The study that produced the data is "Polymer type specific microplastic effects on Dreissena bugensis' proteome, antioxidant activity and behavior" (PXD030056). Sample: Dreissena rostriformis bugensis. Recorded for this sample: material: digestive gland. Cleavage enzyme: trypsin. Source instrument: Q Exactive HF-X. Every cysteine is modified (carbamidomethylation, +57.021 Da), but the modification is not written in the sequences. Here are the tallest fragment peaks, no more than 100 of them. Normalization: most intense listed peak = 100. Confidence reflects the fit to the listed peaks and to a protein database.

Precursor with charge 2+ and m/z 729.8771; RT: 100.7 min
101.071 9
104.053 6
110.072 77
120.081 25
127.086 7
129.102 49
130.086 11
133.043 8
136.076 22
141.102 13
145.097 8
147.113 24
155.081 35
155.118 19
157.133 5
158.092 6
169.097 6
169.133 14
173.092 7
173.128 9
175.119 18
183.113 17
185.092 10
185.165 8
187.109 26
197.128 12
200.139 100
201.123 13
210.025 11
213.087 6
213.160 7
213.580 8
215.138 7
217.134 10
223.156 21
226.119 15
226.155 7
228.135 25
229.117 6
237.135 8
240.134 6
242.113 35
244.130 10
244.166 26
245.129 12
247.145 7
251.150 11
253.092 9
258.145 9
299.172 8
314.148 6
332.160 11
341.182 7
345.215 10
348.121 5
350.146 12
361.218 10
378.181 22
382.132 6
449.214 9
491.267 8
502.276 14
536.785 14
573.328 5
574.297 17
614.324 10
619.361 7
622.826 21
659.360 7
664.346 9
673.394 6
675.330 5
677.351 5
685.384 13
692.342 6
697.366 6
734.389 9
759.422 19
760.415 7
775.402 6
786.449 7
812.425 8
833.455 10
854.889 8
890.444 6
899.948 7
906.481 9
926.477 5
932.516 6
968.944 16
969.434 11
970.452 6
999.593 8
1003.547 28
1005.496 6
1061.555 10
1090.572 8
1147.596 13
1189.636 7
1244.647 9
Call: DVPGSPFSVEVTPK, near certain, 99%
Modified residues: none | Molecular formula: C66H103N15O22 | Precursor error: -0.4 ppm | Matched intensity: 31% | Backbone bonds with an ion: 10 of 13 | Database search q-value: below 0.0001 | Observed mass: 1457.740 Da | Order not fixed by the main ion series: D1-V2, S8-V9, E10-V11
Peaks accounted for:
- imm. F, 120.08
- y1-H2O, 129.10
- y1-NH3, 130.09
- y1, 147.11
- a2, 187.11
- y2-H2O, 226.16
- int(PGS), 242.11
- y2, 244.17
- int(SPF-H2O), 314.15
- int(SPF), 332.16
- int(VPGS), 341.18
- y3, 345.22
- y9++, 502.28
- y10-H2O++, 536.79
- y5, 573.33
- y11++, 574.30
- y12-NH3++, 614.32
- y12++, 622.83
- y7, 759.42
- y8, 906.48
- y9, 1003.55
- y10, 1090.57
- y11, 1147.60
- y12, 1244.65